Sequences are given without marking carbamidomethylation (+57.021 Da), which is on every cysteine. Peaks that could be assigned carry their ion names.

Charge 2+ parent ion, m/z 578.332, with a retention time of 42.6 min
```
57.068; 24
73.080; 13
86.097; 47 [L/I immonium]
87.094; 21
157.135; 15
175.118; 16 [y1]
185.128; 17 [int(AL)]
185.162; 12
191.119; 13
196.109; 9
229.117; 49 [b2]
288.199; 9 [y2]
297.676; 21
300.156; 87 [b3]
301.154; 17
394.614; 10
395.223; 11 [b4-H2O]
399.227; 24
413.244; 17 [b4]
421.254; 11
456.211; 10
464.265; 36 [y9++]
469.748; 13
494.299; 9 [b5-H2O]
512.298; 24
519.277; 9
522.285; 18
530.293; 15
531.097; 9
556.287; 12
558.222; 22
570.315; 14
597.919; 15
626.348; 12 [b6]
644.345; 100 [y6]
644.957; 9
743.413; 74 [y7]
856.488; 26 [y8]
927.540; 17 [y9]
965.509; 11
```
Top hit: IDALVNNAGIR
Match confidence: firm
Mods: none
Formula: C49H86N16O16
Monoisotopic mass: 1154.6408 Da
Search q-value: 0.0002
From protein: 3-oxoacyl-[acyl-carrier-protein] reductase FabG (L484_014679, W9SM73)
Observed mass: 1154.649 Da
Order not shown by the fragments: I1-D2, N7-G9

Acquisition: The biological material was derived from Morus alba. Recorded for this sample: material: suspension culture cells; extract: total protein, phenol extraction, tryptic digest; treatment: control (unelicited); time: 24 h. The proteins had been digested by trypsin. For these measurements the instrument was 6550 iFunnel Q-TOF LC/MS and fragmentation was done by CID.